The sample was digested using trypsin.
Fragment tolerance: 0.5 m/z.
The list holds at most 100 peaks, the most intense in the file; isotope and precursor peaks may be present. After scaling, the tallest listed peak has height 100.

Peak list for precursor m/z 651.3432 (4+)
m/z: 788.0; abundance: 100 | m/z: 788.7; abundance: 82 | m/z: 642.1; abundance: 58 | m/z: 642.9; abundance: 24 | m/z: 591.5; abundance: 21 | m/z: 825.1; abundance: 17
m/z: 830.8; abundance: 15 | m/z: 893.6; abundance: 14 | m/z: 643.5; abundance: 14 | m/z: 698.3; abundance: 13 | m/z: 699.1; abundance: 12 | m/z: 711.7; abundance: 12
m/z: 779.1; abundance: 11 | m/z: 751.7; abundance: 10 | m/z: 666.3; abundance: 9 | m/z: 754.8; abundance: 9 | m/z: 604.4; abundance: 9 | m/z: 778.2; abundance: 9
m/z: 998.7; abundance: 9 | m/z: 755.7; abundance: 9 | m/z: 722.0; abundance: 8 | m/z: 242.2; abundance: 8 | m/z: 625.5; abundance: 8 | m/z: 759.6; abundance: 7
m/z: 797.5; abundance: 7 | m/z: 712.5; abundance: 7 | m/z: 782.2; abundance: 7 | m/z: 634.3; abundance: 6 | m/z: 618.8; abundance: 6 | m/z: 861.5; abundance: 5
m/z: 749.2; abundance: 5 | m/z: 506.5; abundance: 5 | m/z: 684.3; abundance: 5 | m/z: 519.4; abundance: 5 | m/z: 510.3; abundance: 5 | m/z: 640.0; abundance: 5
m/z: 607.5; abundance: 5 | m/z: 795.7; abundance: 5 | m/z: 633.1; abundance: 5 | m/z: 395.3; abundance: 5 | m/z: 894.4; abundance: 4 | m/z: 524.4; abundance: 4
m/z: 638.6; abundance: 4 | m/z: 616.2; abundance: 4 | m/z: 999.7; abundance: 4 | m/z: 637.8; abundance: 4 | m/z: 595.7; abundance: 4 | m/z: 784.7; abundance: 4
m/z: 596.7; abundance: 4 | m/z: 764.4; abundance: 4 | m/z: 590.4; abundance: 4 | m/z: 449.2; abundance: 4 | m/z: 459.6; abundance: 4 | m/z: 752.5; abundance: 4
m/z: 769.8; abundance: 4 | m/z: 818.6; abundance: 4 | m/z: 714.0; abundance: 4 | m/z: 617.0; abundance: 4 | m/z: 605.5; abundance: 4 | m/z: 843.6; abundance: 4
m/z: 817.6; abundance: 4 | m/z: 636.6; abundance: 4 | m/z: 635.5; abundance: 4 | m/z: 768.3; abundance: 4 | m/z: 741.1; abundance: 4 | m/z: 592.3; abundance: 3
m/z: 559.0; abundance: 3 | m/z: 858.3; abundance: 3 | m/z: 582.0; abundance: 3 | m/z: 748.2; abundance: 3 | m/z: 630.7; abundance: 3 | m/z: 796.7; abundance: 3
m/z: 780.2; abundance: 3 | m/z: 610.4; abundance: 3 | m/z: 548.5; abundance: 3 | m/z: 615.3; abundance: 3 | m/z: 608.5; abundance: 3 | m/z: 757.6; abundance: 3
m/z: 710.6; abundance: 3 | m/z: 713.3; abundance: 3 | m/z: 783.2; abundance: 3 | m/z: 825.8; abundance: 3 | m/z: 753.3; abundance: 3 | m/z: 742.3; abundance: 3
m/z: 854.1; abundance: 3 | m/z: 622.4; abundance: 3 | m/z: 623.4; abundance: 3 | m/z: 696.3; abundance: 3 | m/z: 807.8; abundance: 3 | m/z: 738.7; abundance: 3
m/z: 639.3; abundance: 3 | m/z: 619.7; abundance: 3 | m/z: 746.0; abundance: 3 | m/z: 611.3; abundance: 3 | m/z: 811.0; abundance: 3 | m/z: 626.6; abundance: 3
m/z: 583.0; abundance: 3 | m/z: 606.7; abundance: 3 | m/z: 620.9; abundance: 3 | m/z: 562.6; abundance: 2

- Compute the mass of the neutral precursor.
  M = (m/z − 1.00728) × 4 = 2601.344 Da.

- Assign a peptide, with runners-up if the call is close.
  {"LQVEHPITEC[Carbamidomethyl]ITGIDIVHQMIR": "very high"}

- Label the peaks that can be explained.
  684.3	y5
591.5	y10++
642.1	y11++
698.3	y12++
778.2	y13++
893.6	y15++
998.7	y17++
754.8	y19+++
788.0	y20+++
830.8	y21+++
242.2	b2
817.6	b7
604.4	b10++
666.3	y17+++ or y5-H2O
711.7	b12++ or y18+++